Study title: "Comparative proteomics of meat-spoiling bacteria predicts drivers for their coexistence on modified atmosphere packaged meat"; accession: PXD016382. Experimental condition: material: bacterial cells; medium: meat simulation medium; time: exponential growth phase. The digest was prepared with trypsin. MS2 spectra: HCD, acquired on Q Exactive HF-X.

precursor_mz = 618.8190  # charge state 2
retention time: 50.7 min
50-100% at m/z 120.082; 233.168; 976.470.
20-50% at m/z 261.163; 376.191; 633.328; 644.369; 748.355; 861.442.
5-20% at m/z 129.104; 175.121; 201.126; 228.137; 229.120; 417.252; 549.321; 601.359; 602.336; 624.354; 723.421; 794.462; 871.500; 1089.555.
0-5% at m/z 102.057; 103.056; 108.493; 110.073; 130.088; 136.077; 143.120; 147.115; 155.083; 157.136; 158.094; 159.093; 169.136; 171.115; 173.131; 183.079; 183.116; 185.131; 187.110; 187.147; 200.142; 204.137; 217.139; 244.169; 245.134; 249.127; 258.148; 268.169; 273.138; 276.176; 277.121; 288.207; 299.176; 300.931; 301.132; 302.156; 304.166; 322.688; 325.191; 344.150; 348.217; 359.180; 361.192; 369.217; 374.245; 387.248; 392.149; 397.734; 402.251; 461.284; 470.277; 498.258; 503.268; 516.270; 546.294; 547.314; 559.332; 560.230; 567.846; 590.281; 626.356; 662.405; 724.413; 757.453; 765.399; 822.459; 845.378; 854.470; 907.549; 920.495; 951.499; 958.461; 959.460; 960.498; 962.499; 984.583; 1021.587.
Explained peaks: 175.121 [y1 +R] | 304.166 [y2 +E] | 417.252 [y3 +I] | 546.294 [y4 +E] | 633.328 [y5 +S] | 748.355 [y6 +D] | 861.442 [y7 +I] | 976.470 [y8 +D] | 1089.555 [y9 +L] | 261.163 [b2 +FL] | 376.191 [b3 +D] | 158.094 [y1-NH3] | 958.461 [y8-H2O] | 233.168 [a2] | 201.126 [internal-LD-CO] | 229.120 [internal-LD] | 344.150 [internal-DID] | 102.057 [imm(E)] | 120.082 [imm(F)] | 959.460 [y8-H2O M+1]
Call: FLDIDSEIER
Confidence: 99%
Formula: C54H85N13O20 | Theoretical neutral mass: 1235.6034 Da | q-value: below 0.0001 | Order taken from the database: none